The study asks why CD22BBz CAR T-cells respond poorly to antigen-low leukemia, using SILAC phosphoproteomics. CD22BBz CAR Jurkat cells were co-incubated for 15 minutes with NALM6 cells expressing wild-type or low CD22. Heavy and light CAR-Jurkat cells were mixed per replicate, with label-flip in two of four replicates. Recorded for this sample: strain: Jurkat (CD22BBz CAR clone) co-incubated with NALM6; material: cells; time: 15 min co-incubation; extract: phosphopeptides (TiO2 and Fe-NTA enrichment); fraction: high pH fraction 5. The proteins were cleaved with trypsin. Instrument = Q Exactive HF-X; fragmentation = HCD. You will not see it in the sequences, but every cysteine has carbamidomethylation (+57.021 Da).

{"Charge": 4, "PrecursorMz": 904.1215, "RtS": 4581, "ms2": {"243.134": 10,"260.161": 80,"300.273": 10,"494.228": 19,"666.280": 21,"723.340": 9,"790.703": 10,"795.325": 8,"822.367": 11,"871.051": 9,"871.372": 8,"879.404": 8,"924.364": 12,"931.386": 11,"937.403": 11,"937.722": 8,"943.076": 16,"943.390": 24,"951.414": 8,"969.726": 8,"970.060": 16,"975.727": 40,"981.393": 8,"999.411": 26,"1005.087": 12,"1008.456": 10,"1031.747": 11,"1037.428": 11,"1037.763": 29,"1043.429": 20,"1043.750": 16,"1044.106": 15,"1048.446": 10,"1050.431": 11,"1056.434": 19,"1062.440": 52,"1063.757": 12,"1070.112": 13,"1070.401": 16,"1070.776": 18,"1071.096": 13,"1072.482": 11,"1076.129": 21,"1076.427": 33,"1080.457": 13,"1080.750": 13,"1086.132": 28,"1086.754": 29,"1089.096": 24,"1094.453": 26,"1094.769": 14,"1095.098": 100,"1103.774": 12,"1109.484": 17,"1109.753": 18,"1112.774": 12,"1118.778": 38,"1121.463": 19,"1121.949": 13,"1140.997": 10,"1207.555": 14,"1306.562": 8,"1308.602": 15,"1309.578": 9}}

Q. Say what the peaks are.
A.
| m/z | ion |
|---|---|
| 260.161 | y2 |
| 494.228 | b4 |
| 666.280 | b6 |
| 795.325 | b7 |
| 924.364 | b8 |
| 981.393 | b9 |
| 1207.555 | b11 |
| 1308.602 | b12 |
| 723.340 | b13++ |
| 1121.463 | b19++ |
| 975.727 | b25+++ |
| 999.411 | b26+++ |
| 1095.098 | b29+++ |
| 1118.778 | b30+++ |
| 243.134 | y2-NH3 |
| 822.367 | b15-H3PO4++ |
| 951.414 | b17-H3PO4++ |
| 1072.482 | b19-H3PO4++ |
| 1140.997 | b20-H3PO4++ |

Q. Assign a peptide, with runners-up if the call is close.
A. {"TR[Label:13C(6)]DDGDEEGLLTHS[Phospho]EEELEHSQDTDADDGALQ": "confident, 98%"}

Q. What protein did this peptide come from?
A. RNA-binding protein Raly (RALY, Q9UKM9), residues 275 to 306.

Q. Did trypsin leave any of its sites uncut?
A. No site was missed.